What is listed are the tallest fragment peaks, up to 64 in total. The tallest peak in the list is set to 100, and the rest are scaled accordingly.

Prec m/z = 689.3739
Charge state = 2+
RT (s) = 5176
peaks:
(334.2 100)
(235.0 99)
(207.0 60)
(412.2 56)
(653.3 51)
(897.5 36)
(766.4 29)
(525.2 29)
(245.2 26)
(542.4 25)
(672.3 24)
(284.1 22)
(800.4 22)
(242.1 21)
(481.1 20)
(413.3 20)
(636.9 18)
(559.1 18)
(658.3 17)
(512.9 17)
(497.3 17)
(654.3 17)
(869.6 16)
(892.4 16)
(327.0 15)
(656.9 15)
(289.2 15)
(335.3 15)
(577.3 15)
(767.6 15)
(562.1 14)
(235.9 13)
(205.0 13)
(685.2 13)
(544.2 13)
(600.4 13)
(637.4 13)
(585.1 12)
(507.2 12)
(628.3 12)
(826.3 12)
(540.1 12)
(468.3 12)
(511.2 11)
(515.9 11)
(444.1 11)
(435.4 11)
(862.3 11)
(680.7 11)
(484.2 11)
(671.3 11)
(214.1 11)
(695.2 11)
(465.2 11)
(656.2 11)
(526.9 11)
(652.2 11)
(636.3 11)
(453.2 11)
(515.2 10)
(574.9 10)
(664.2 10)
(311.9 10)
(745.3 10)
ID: SFVFPGEQIQIL
Match confidence: probable, 90%
Molecular formula: C66H100N14O18
Stretches of unproven order: S1-F2, G6-Q8, I9-Q10
Fragment annotation:
a2 207.0
b2 235.0
y2 245.2
b3 334.2
a4 453.2
y4-H2O 468.3
b4 481.1
y7 800.4
b8 892.4
y8 897.5

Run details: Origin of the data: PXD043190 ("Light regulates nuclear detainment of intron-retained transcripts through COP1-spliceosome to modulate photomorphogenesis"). Sampled organism(s): Arabidopsis thaliana. Sample conditions: genotype: DCS5 overexpression (YFP tag); treatment: immunoprecipitation bait DCS5 (YFP tag). Peptides were generated by digestion with trypsin. MS/MS on Orbitrap Fusion, fragmentation by HCD. Low-resolution MS/MS; allow 0.5 m/z on fragment masses.